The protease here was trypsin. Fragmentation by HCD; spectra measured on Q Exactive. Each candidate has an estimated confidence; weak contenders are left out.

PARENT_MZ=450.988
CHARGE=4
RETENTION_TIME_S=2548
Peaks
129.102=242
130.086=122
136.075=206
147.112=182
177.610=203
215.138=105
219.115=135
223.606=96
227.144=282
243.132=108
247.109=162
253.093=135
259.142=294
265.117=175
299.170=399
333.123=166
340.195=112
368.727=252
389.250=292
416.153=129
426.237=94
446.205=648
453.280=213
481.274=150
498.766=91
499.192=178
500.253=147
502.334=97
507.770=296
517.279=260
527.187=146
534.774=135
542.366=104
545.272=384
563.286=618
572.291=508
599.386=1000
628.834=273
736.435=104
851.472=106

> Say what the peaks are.
y1 +K (147.11) | y2 +K[GG] (389.25) | y3 +L (502.33) | y4 +P (599.39) | y5^2+ +H (368.73) | y6 +D (851.47) | y6^2+ (426.24) | y7^2+ +Y (507.77) | y8^2+ +E (572.29) | y9^2+ +L (628.83) | y13^3+ (563.29) | b3 +LGQ (299.17) | b4 +M[Oxidation] (446.21) | b5 +V (545.27) | y1-H2O (129.10) | y1-NH3 (130.09) | y7-H2O^2+ (498.77) | b5-CH4SO (481.27) | a5 (517.28) | internal-LE-CO (215.14) | internal-M[Oxidation]V-CO (219.12) | internal-LE (243.13) | internal-M[Oxidation]V (247.11) | internal-DH (253.09) | internal-GQM[Oxidation] (333.12) | internal-YDH (416.15) | internal-PLK[GG] (453.28) | immonium Y (136.08)

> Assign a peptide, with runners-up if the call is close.
LGQM[Oxidation]VLEYDHPLK[GG]K
Estimated probability: 99%